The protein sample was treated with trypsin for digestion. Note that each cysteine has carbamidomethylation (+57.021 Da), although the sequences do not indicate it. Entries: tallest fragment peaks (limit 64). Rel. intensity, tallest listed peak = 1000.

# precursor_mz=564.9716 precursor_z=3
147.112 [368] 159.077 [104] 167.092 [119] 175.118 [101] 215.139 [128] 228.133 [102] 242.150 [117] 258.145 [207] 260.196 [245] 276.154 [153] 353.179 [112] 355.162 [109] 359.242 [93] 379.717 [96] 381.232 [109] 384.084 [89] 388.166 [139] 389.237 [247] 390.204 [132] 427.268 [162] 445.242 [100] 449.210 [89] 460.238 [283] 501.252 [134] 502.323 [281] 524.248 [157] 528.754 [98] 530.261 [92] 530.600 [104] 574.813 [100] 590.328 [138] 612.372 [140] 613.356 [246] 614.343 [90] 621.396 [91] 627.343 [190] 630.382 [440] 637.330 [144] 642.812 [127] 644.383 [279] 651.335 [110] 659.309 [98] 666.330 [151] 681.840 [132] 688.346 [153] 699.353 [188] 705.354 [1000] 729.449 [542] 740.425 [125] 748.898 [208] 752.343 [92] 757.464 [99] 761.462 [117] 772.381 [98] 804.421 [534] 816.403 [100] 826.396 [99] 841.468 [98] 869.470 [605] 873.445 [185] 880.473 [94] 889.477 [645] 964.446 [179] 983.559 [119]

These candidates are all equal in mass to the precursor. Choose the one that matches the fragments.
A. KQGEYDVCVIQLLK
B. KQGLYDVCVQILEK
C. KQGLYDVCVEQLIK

Candidate B.

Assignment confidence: firm, 99%
Marked peaks:
ion	m/z
y1	147.11
int(VQ)	228.13
int(QI)	242.15
y2-H2O	258.15
y2	276.15
b6^2	353.18
int(CVQ)	388.17
y3	389.24
b4	427.27
y7^2	445.24
y4	502.32
b5	590.33
y5-H2O	612.37
y5-NH3	613.36
y5	630.38
b6	705.35
y6	729.45
b7	804.42
y7	889.48
b8	964.45